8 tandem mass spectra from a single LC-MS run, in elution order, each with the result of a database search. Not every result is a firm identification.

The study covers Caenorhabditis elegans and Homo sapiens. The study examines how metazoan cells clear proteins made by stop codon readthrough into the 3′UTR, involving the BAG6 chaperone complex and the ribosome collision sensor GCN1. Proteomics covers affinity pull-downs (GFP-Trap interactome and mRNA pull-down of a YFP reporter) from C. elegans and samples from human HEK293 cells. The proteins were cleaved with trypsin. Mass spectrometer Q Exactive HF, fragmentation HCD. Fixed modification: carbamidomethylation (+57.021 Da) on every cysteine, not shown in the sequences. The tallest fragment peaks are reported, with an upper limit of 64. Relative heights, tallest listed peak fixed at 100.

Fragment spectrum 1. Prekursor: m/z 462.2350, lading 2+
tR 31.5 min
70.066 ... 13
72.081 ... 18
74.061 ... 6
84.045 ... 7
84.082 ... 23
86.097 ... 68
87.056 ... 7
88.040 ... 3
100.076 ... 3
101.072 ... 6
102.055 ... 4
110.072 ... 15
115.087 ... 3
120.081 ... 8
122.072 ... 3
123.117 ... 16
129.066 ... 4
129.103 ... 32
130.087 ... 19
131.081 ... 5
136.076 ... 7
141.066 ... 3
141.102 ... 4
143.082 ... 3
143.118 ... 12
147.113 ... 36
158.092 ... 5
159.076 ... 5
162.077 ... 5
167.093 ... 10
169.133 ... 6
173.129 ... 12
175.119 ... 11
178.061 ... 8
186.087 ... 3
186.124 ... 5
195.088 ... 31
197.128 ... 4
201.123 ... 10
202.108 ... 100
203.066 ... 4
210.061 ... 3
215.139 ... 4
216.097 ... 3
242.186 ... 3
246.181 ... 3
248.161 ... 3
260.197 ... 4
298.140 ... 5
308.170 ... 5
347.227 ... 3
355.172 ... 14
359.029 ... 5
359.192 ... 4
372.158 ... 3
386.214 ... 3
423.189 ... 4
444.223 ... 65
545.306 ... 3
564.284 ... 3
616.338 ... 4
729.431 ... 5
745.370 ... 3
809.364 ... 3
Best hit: LSDAIM[Oxidation]EK via the M+1 peak [tentative, 40%]; another sequence or form [tentative, 60%]
Fragment matches:
  84.05 E-H2O immonium
  84.08 K-NH3 immonium
  86.10 L/I immonium
  88.04 D immonium
  102.06 E immonium
  129.10 y1-H2O
  130.09 y1-NH3
  147.11 y1
  173.13 a2
  201.12 b2
  298.14 b3-H2O
  359.19 y3-CH4SO
  423.19 y3
  745.37 y7-CH4SO
  809.36 y7

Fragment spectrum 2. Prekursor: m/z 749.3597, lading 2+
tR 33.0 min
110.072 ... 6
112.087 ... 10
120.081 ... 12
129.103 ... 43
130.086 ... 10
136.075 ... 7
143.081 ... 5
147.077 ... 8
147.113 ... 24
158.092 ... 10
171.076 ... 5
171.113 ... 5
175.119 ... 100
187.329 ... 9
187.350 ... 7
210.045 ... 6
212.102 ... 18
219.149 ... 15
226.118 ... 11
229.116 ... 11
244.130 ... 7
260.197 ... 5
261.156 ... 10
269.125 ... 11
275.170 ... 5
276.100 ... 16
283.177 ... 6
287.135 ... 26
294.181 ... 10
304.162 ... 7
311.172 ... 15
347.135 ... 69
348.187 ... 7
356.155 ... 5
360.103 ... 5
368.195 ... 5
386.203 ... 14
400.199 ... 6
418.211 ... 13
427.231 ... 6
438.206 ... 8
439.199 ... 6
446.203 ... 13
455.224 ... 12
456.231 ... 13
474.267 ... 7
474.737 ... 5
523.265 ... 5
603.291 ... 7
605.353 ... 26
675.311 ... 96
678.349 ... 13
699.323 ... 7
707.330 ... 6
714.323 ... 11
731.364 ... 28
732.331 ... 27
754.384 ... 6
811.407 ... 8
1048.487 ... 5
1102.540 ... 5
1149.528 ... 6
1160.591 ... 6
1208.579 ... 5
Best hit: VFQGEREMATSNK via the M+1 peak [fair, 70%]; another sequence or form [speculative, 30%]
Fragment matches:
  112.09 R-NH3 immonium
  120.08 F immonium
  129.10 y1-H2O
  130.09 y1-NH3
  147.11 y1
  219.15 a2
  244.13 y2-NH3
  261.16 y2
  348.19 y3
  699.32 y12 2+
  1048.49 b9
  1149.53 b10

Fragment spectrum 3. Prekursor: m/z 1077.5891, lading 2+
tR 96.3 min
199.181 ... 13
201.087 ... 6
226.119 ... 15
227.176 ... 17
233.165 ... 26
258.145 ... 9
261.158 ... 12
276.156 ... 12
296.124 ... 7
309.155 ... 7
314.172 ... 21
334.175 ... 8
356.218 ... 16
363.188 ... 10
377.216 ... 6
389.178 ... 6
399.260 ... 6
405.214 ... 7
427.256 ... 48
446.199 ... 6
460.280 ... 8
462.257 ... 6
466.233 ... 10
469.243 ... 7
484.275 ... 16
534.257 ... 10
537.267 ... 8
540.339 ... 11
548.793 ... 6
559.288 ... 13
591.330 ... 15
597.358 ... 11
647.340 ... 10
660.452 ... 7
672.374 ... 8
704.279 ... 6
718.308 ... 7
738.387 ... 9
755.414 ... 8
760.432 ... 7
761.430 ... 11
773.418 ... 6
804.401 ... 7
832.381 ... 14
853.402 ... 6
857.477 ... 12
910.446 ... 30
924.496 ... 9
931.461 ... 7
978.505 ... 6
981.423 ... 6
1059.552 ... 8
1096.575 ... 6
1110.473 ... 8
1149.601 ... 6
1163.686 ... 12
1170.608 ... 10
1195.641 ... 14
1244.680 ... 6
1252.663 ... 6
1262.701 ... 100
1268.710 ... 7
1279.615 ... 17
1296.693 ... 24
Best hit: RIEQNLNVEVTPGATAAIEK via the M+1 peak [good, 85%]; another sequence or form [speculative, 15%]
Molecular formula: C92H157N27O32
Fragment matches:
  258.15 y2-H2O
  276.16 y2
  460.28 y4
  760.43 y8
  761.43 y8 iso1
  857.48 y9
  1096.58 b9
  1195.64 b10
  1296.69 b11

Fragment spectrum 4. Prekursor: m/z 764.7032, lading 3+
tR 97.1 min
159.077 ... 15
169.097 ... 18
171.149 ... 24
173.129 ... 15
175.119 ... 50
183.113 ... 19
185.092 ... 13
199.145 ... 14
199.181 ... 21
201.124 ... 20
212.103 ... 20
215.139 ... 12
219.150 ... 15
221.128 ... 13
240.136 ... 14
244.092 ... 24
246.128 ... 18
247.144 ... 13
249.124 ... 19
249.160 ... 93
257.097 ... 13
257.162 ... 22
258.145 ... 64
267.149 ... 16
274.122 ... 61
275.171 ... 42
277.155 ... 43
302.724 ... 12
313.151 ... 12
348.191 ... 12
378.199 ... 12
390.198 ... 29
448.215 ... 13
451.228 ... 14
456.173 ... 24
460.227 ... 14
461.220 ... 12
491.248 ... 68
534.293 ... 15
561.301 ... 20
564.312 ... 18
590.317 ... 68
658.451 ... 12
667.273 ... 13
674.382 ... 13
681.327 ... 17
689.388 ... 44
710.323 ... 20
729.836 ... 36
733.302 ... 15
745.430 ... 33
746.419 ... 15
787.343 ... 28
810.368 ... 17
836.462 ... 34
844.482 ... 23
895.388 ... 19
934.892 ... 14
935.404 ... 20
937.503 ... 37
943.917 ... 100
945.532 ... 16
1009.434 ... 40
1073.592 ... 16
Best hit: YITGVM[Oxidation]STNDQQTFVVTDQK via the M+1 peak [firm, 98%]
Molecular formula: C98H155N25O36S
Fragment matches:
  246.13 y4 2+
  249.16 a2
  257.16 y2-H2O
  258.15 y2-NH3
  275.17 y2
  277.16 b2
  348.19 internal TFV
  378.20 b3
  390.20 y3
  491.25 y4
  534.29 b5
  590.32 y5
  681.33 b6
  689.39 y6
  836.46 y7
  937.50 y8

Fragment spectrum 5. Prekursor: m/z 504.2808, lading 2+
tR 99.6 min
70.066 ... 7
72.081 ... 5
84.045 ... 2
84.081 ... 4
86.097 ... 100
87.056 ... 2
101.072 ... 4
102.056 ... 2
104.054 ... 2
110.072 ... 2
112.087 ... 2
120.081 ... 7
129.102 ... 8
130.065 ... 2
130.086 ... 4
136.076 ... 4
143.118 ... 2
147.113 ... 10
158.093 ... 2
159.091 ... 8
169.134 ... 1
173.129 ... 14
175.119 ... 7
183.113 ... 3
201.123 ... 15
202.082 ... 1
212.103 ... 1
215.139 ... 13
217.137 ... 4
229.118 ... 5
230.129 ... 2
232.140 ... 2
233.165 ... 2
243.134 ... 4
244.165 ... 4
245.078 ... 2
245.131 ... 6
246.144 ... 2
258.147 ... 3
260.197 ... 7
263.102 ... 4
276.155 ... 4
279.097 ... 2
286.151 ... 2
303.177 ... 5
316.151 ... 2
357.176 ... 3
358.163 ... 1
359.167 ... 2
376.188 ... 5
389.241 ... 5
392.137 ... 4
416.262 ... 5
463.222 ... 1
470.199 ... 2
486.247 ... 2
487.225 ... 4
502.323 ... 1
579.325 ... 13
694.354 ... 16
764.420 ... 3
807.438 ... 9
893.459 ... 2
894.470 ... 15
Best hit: IEDFILEK via the M+1 peak [good, 95%]
Molecular formula: C47H75N9O15
Fragment matches:
  84.05 E-H2O immonium
  84.08 K-NH3 immonium
  86.10 L/I immonium
  102.06 E immonium
  120.08 F immonium
  129.10 y1-H2O
  130.09 y1-NH3
  147.11 y1
  215.14 a2
  243.13 b2
  245.08 internal ED
  258.15 y2-H2O
  263.10 internal DF
  276.16 y2
  358.16 b3
  376.19 internal DFI
  389.24 y3
  487.23 b4-H2O
  502.32 y4
  764.42 y6
  893.46 y7
  894.47 y7 iso1

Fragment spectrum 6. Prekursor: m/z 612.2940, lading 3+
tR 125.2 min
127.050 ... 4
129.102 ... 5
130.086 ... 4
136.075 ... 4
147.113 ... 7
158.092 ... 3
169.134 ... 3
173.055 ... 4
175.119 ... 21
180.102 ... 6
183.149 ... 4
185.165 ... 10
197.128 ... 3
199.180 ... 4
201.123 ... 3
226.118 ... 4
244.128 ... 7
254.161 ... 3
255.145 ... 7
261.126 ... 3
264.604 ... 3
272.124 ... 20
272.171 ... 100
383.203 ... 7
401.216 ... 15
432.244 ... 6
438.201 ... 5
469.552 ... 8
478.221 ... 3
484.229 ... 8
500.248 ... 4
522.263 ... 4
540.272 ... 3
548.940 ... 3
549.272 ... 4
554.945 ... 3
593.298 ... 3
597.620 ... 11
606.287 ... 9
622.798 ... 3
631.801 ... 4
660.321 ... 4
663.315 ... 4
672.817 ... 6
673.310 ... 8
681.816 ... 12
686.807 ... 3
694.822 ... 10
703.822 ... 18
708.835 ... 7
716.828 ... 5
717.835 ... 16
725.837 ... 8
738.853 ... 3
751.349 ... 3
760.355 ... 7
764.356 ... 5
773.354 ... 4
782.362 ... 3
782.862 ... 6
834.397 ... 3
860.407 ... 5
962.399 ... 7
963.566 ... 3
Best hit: unknown

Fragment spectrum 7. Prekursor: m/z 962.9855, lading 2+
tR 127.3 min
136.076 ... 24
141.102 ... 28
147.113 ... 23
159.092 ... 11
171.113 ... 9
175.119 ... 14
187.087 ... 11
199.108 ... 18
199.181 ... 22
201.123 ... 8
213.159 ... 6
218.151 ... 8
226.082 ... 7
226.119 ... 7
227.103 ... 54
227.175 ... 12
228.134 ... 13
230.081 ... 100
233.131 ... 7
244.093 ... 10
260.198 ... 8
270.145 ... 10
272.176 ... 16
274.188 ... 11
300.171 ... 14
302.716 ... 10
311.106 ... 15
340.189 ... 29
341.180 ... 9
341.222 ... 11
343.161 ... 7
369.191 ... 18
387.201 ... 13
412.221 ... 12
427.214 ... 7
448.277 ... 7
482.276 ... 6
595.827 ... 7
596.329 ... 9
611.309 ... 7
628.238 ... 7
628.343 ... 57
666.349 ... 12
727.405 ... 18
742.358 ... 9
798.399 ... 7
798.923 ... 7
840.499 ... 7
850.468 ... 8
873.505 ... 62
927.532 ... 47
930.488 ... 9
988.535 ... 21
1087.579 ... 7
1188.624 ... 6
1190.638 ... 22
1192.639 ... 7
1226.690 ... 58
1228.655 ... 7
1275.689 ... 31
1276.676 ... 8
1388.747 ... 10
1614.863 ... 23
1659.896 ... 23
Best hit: YM[Oxidation]PEISTVDPSQLTSIK [firm, 99%]
Molecular formula: C84H137N19O30S
Fragment matches:
  136.08 Y immonium
  147.11 y1
  260.20 y2
  311.11 b2
  340.19 internal PEI
  448.28 y4
  798.92 y15-H2O 2+
  873.51 y8
  988.54 y9
  1275.69 y12
  1388.75 y13
  1614.86 y15

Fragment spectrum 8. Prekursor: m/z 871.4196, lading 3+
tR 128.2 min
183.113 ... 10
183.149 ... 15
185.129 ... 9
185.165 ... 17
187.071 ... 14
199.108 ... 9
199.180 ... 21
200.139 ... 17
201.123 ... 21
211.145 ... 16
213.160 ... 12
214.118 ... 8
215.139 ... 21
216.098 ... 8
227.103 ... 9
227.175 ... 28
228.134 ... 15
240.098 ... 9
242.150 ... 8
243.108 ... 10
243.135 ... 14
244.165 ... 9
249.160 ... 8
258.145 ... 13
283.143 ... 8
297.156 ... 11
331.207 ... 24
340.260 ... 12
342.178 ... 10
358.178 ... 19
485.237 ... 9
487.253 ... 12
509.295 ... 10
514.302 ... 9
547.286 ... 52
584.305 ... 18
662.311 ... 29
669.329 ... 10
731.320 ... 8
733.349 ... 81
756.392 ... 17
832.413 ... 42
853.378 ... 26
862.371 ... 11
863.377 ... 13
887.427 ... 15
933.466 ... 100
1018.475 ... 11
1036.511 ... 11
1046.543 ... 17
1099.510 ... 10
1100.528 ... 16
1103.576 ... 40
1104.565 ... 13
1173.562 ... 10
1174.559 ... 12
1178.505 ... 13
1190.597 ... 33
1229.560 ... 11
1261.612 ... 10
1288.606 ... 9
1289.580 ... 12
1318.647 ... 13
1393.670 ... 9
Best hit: LEQNVTAMMSSTGASGITVADSEGVR via the M+1 peak [firm, 99%]
Molecular formula: C105H179N31O42S2
Fragment matches:
  183.11 internal VT-H2O
  187.07 internal AD
  201.12 internal VT
  214.12 internal NV
  215.14 a2
  216.10 internal GAS
  243.11 internal QN
  243.14 b2
  258.15 internal SGI
  331.21 y3
  342.18 internal QNV
  358.18 y7-H2O 2+
  485.24 b4
  547.29 y5
  584.31 b5
  662.31 y6
  733.35 y7
  756.39 b7
  832.41 y8
  887.43 b8
  933.47 y9
  1018.48 b9
  1046.54 y10
  1103.58 y11
  1173.56 y12-NH3
  1174.56 y12-NH3 iso1
  1190.60 y12
  1318.65 y14